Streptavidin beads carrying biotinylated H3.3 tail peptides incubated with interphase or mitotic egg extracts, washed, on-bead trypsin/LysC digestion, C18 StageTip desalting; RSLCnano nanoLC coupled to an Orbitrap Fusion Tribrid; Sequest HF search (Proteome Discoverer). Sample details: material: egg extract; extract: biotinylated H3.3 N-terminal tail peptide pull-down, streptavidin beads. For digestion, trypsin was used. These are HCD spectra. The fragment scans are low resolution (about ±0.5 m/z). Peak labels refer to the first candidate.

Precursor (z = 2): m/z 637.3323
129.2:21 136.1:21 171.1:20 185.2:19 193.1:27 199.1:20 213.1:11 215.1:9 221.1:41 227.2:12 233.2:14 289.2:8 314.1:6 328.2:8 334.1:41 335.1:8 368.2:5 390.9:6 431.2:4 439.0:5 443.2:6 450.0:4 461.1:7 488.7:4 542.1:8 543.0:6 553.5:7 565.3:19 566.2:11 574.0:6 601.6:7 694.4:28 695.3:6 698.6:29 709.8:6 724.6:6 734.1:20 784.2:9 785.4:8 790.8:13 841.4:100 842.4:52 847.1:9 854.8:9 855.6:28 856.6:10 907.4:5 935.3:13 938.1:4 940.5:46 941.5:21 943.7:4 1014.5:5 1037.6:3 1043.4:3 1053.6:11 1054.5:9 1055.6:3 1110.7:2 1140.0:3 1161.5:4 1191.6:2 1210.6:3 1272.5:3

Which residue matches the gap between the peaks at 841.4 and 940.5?
The peaks are 99.1 apart, matching valine (V) with residue mass 99.1.

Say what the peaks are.
y4 565.3, y5 694.4, y6 841.4, y7 940.5, y8 1053.6, b2 221.1, b3 334.1, a2 193.1, imm(Y) 136.1, y5 isotope 695.3, y6 isotope 842.4, y7 isotope 941.5, y8 isotope 1054.5

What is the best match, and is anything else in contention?
GYLVFEYNLR [very strong]

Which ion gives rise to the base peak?
m/z 841.4, ion y6, the last 6 residues (FEYNLR), charge 1+.

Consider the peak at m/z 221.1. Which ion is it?
The identity of the m/z 221.1 peak is b2: the first 2 residues (GY), charge 1+.

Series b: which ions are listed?
b2 and b3.

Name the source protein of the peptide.
ZP domain-containing protein (XELAEV_18007399mg, A0A974E2A1), residues 72 to 81.